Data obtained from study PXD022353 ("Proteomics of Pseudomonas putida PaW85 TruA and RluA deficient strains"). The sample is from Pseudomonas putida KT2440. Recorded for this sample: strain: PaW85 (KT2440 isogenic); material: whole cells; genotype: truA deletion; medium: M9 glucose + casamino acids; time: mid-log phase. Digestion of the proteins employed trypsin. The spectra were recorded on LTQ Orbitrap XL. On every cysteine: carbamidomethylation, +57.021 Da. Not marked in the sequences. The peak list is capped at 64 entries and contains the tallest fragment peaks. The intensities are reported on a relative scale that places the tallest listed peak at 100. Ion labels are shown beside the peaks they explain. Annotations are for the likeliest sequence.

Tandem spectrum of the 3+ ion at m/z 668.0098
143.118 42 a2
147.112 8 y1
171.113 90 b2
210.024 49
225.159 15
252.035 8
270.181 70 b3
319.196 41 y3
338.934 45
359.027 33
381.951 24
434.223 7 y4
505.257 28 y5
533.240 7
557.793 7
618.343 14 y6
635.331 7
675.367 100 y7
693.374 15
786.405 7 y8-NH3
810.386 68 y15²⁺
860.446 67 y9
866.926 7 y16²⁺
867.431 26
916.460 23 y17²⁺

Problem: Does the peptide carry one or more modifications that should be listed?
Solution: No, there is none to report.

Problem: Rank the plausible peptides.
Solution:
  VAVLHDKDTYGQGLADATK [near certain, 99%]

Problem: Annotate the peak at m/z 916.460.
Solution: Ion: y17²⁺. m/z: 916.460. Corresponds to the last 17 residues (VLHDKDTYGQGLADATK), charge 2+.

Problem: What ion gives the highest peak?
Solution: m/z 675.367 represents y7, namely the last 7 residues (GLADATK), charge 1+.

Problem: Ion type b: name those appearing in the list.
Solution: b2 and b3.